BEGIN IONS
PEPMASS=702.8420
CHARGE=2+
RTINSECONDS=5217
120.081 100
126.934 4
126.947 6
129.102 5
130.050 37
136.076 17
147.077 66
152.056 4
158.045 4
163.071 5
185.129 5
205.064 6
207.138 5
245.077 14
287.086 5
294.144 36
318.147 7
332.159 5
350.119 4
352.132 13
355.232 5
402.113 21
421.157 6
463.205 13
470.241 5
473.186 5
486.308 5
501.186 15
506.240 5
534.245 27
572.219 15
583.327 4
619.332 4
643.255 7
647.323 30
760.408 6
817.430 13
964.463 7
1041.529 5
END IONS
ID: LAM[+15.9949]MAIIGM[+15.9949]FFQ 0.75 / LAMM[+15.9949]AIIGM[+15.9949]FFQ 0.25
The fragments leave the site open.
Precursor neutral mass: 1403.669 Da
Fragment ions, assuming the first:
120.081 → immonium F
147.077 → y1
130.050 → y1-17
294.144 → y2
647.323 → b6
534.245 → b5
817.430 → b8
352.132 → int. GM[+15.9949]F
463.205 → b4
964.463 → b9
318.147 → int. IGM[+15.9949]
205.064 → int. GM[+15.9949]
421.157 → int. AM[+15.9949]MA
760.408 → b7
355.232 → int. AIIG
470.241 → b5-64
332.159 → b3
185.129 → b2
619.332 → a6
350.119 → int. AM[+15.9949]M
583.327 → b6-64

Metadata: Digest: trypsin. Fragmentation | HCD.